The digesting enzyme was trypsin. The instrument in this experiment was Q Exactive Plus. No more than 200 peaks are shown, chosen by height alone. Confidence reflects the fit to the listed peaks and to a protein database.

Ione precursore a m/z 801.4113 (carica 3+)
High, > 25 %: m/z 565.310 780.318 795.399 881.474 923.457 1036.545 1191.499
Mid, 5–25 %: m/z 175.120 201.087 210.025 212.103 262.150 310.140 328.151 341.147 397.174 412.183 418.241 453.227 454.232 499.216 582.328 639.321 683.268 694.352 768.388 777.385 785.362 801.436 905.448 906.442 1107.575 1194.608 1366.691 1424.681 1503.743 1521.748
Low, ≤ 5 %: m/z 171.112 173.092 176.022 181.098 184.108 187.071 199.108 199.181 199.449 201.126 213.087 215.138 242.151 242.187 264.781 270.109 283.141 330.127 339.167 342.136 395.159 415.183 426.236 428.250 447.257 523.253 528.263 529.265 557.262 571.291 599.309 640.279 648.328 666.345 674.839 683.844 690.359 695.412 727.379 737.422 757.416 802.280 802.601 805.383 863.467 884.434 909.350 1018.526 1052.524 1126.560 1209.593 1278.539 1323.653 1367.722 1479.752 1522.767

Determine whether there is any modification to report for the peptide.
No, there is none to report.

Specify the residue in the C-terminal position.
Arginine [R].

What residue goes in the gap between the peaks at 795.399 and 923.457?
Between the peaks lies a gap of 128.058, matching glutamine (Q), for which the residue mass is 128.059.

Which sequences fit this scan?
GELKPGDALPTESALQTEFGVSR 0.99

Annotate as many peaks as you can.
171.112 PT-CO internal; 175.120 y1; 181.098 PT-H2O internal; 187.071 b2; 199.108 PT internal; 242.151 LQ internal; 242.187 LK internal; 262.150 y2; 270.109 PGD internal; 310.140 PTE-H2O internal; 328.151 PTE internal; 339.167 y6-NH3(2+); 341.147 PGDA internal; 415.183 PTES internal; 418.241 y4; 428.250 b4; 453.227 y8-H2O(2+); 454.232 PGDAL internal; 565.310 y5; 582.328 b6; 639.321 b13-H2O(2+); 648.328 b13(2+); 674.839 b14-H2O(2+); 683.844 b14(2+); 694.352 y6; 768.388 b8; 777.385 y7-H2O; 795.399 y7; 863.467 b9-H2O; 881.474 b9; 905.448 y8-H2O; 906.442 y8-NH3; 923.457 y8; 1018.526 y9-H2O; 1036.545 y9; 1107.575 y10; 1194.608 y11; 1323.653 y12; 1366.691 b14; 1424.681 y13; 1479.752 b15; 1503.743 y14-H2O; 1521.748 y14